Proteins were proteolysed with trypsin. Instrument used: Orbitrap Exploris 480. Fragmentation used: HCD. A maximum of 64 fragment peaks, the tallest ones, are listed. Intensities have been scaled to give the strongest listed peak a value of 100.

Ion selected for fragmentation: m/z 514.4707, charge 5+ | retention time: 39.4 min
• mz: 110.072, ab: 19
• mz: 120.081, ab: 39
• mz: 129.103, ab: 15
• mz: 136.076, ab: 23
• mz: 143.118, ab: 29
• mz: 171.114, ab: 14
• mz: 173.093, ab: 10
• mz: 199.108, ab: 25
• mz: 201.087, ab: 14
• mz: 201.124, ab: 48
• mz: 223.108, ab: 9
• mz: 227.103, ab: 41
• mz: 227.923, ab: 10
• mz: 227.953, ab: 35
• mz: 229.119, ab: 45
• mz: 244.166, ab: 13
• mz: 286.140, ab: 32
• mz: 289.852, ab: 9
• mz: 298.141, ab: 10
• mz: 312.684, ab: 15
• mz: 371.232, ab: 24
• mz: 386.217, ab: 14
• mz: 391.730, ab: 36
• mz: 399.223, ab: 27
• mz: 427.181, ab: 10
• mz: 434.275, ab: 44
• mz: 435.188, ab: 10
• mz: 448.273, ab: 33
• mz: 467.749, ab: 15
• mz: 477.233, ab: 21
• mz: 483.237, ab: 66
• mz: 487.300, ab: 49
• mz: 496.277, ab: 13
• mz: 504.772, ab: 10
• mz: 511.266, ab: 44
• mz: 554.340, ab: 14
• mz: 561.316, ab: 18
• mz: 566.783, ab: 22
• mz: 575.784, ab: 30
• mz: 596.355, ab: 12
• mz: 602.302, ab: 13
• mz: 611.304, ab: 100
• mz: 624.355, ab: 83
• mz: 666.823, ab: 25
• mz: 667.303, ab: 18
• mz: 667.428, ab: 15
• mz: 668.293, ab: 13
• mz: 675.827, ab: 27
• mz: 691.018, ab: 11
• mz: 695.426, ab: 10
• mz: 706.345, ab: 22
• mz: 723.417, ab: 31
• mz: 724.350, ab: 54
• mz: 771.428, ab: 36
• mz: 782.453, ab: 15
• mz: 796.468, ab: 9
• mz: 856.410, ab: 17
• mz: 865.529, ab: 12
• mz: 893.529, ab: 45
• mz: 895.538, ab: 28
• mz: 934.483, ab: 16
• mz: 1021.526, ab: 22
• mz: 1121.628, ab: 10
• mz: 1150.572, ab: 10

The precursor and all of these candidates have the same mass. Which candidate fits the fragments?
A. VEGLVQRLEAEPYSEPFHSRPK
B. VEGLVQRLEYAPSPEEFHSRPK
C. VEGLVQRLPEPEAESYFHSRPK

C
Matched b and y ions per candidate: 14 for A, 14 for B and 26 for C.

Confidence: high, 99%
Assigned peaks: H immonium = 110.072, F immonium = 120.081, y(1)-H2O = 129.103, Y immonium = 136.076, internal-GL-CO = 143.118, internal-GL = 171.114, internal-EA-CO = 173.093, internal-PE-CO = 199.108, internal-EA = 201.087, a(2) = 201.124, internal-PE = 227.103, b(2) = 229.119, y(2) = 244.166, b(3) = 286.140, internal-PEA = 298.141, y(5)^2 = 312.684, a(4) = 371.232, y(6)^2 = 386.217, b(7)^2 = 391.730, b(4) = 399.223, internal-EPEA = 427.181, b(8)^2 = 448.273, y(7)^2 = 467.749, y(12)^3 = 483.237, y(4) = 487.300, y(8)^2 = 511.266, b(10)^2 = 561.316, y(9)-H2O^2 = 566.783, y(9)^2 = 575.784, y(10)-H2O^2 = 602.302, y(10)^2 = 611.304, y(5) = 624.355, y(11)-H2O^2 = 666.823, y(11)^2 = 675.827, y(17)^3 = 691.018, y(12)^2 = 724.350, y(6) = 771.428, b(7) = 782.453, b(8) = 895.538, y(7) = 934.483, y(8) = 1021.526, b(10) = 1121.628, y(9) = 1150.572